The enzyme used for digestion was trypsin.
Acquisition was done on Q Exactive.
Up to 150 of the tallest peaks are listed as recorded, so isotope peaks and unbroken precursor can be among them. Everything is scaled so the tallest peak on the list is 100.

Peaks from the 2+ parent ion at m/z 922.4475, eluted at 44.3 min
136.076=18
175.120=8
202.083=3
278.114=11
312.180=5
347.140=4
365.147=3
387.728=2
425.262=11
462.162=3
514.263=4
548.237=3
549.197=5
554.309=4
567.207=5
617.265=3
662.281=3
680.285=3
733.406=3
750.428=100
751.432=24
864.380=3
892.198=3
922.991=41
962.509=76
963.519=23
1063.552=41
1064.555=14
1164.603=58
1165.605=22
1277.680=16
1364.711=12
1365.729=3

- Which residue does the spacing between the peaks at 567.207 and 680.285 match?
  Spacing 113.078 -> leucine or isoleucine (L/I), residue mass 113.084.

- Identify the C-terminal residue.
  R = arginine.

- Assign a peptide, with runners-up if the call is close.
  SDYNSLTTPDPVELHR
Probability: 0.99

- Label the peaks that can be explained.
  750.428 = y6 | 962.509 = y8 | 1164.603 = y10 | 1063.552 = y9 | 751.432 = y6 isotope | 963.519 = y8 isotope | 1165.605 = y10 isotope | 136.076 = imm(Y) | 1277.680 = y11 | 1064.555 = y9 isotope | 1364.711 = y12 | 425.262 = y3 | 278.114 = int. YN | 175.120 = y1 | 312.180 = y2 | 549.197 = b5-H2O | 567.207 = b5 | 554.309 = y4 | 365.147 = int. YNS | 662.281 = b6-H2O | 680.285 = b6 | 202.083 = int. NS | 733.406 = y6-NH3 | 864.380 = b8-H2O | 462.162 = b4-H2O

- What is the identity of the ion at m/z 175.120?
  You are looking at y1 at m/z 175.120, which corresponds to the last residue (R), charge 1+.

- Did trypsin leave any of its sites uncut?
  No.